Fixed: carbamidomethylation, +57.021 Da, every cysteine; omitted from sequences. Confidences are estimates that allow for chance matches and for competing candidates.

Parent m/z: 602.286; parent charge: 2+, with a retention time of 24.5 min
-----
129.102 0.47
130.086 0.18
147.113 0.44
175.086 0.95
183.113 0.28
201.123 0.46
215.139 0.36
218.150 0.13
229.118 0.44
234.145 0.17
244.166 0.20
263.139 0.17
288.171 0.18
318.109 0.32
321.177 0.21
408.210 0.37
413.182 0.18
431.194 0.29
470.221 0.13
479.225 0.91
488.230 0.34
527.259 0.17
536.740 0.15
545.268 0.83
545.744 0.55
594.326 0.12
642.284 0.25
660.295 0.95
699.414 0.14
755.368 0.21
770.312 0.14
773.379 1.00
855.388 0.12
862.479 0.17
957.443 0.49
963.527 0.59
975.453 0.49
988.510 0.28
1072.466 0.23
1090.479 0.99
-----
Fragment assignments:
129.102,y1-H2O
130.086,y1-NH3
147.113,y1
201.123,a2
229.118,b2
234.145,y2
318.109,int DW[+15.9949]
321.177,y3
408.210,y4
413.182,b3-H2O
431.194,b3
479.225,y8-H2O^2
488.230,y8^2
527.259,y5-H2O
536.740,y9-H2O^2
545.268,y5
545.744,y9^2
642.284,y6-H2O
660.295,y6
755.368,y7-H2O
773.379,y7
957.443,y8-H2O
975.453,y8
1072.466,y9-H2O
1090.479,y9
Peptide matches:
#1 IDW[+15.9949]LDHSSSK | good
Elemental formula: C52H78N14O19
Monoisotopic mass: 1202.5568 Da
Bonds covered: 9 of 9
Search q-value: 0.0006
Taxon: Flavobacterium johnsoniae
Neutral mass: 1202.557 Da
Order not fixed by the main ion series: none

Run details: organism=Flavobacterium johnsoniae UW101. Experimental condition: strain: UW101; extract: SDS-PAGE gel bands, trypsin digest. The proteins were cleaved with trypsin. Measured on Orbitrap Fusion Lumos.